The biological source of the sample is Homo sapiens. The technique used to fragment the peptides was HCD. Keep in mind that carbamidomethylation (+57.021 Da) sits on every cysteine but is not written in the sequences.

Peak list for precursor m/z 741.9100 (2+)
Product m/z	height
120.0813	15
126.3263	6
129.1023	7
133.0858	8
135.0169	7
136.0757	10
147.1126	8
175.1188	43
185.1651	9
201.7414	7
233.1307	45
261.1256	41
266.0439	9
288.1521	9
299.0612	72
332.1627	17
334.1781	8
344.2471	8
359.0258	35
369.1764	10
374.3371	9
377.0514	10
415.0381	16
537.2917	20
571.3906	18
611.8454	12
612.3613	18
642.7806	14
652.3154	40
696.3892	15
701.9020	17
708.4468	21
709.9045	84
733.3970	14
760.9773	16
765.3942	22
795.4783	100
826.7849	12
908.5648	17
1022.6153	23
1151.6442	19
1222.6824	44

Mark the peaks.
y_1 = 175.1188, a_2 = 233.1307, b_2 = 261.1256, b_3 = 332.1627, y_5 = 571.3906, y_11++ = 611.8454, y_6 = 708.4468, precursor-CH4SO++ = 709.9045, precursor-NH3++ = 733.3970, y_7 = 795.4783, y_8 = 908.5648, y_9 = 1022.6153, y_10 = 1151.6442, y_11 = 1222.6824

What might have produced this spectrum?
  M(+15.99)LAENISHGLLLR: near certain

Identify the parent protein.
AMP deaminase 2 (AMPD2, Q01433), residues 648 to 660.

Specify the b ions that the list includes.
b2 and b3.

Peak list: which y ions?
y1, y5, y6, y7, y8, y9, y10 and y11.

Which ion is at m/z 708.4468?
m/z: 708.4468 | Ion: y_6 | Description: the last 6 residues (HGLLLR), charge 1+